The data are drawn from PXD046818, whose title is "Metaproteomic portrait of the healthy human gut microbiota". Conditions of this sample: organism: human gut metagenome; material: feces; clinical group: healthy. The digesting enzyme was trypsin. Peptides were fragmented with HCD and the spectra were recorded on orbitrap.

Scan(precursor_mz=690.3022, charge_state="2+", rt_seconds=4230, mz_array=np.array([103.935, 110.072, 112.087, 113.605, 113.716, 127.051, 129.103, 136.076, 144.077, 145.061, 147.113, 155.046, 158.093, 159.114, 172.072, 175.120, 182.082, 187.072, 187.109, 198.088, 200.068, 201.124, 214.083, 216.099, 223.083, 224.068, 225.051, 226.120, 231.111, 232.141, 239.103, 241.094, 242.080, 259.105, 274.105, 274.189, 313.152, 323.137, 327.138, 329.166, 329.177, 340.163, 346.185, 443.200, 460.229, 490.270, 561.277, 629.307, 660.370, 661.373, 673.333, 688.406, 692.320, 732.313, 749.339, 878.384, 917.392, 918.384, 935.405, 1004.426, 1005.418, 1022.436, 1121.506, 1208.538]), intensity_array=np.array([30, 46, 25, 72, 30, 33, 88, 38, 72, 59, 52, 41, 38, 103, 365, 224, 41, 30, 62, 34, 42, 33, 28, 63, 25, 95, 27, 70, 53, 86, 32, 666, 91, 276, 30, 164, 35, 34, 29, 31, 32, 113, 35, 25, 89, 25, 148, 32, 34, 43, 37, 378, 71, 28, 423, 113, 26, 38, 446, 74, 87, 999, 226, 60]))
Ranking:
1. NGSVSGEGMTNNGR, probability 0.99
Modifications: none
Intensity explained: 77%
Observed mass: 1378.590 Da
Order not shown by the fragments: N1-G2
Assigned peaks: 1022.436 y10, 241.094 b3-H2O, 935.405 y9, 749.339 y7, 172.072 b2, 259.105 b3, 1121.506 y11, 175.120 y1, 561.277 y5, 878.384 y8, 340.163 b4-H2O, 159.114 int. SV-CO, 242.080 b3-NH3, 460.229 y4, 1005.418 y10-NH3, 232.141 y2, 1004.426 y10-H2O, 144.077 a2, 692.320 y6, 216.099 int. TN, 187.109 int. SV, 1208.538 y12, 145.061 int. GS, 231.111 a3, 155.046 b2-NH3, 918.384 y9-NH3, 158.093 y1-NH3, 346.185 y3, 198.088 int. TN-H2O, 127.051 int. GS-H2O, 274.105 int. SGE, 187.072 int. GE, 732.313 y7-NH3, 917.392 y9-H2O, 443.200 y4-NH3, 112.087 Imm-R-NH3